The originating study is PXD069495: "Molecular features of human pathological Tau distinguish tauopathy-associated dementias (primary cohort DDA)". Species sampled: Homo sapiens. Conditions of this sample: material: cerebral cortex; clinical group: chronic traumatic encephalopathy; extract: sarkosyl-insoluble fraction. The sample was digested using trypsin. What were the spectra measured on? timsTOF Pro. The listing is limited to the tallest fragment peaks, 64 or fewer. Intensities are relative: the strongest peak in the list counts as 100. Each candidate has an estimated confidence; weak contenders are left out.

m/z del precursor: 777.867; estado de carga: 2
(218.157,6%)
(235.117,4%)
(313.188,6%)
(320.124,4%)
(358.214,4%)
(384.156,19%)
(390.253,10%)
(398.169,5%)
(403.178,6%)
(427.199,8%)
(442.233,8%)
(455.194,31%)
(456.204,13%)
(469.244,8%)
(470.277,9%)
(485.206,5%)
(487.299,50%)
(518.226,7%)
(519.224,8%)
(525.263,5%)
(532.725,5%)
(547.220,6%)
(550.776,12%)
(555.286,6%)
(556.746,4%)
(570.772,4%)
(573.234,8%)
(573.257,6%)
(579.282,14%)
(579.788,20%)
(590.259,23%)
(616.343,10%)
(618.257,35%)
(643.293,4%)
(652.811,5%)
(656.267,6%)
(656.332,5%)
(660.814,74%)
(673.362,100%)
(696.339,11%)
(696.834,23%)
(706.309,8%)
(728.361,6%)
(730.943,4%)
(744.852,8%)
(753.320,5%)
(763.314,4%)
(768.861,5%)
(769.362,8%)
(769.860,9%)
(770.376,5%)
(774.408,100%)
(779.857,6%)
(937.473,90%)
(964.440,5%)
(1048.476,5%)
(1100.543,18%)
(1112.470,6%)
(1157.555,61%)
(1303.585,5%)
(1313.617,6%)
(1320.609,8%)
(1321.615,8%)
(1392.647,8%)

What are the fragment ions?
390.253 [y3 +SKR]; 487.299 [y4 +P]; 616.343 [y5 +E]; 673.362 [y6 +G]; 774.408 [y7 +T]; 937.473 [y8 +Y]; 469.244 [y8++]; 1100.543 [y9 +Y]; 550.776 [y9++]; 1157.555 [y10 +G]; 579.282 [y10++]; 1320.609 [y11 +Y]; 660.814 [y11++]; 696.339 [y12++ +A]; 398.169 [b3 +YAY]; 455.194 [b4 +G]; 618.257 [b5 +Y]; 470.277 [y4-NH3]; 656.332 [y6-NH3]; 570.772 [y10-NH3++]; 1303.585 [y11-NH3]; 763.314 [b6-H2O]; 427.199 [a4]; 590.259 [a5]; 768.861 [prec-H2O++]; 769.362 [prec-NH3++]; 313.188 [internal-PSK]; 384.156 [internal-YGY]; 442.233 [internal-EPSK]; 485.206 [internal-GYYT]; 547.220 [internal-YGYY]; 579.788 [y10++ isotope]; 769.860 [prec-NH3++ isotope]; 1321.615 [y11 isotope]

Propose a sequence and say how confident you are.
YAYGYYTGEPSKR (prob. 99%)

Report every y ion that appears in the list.
y3, y4, y5, y6, y7, y8, y9, y10, y11 and y12.

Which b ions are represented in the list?
b3, b4 and b5.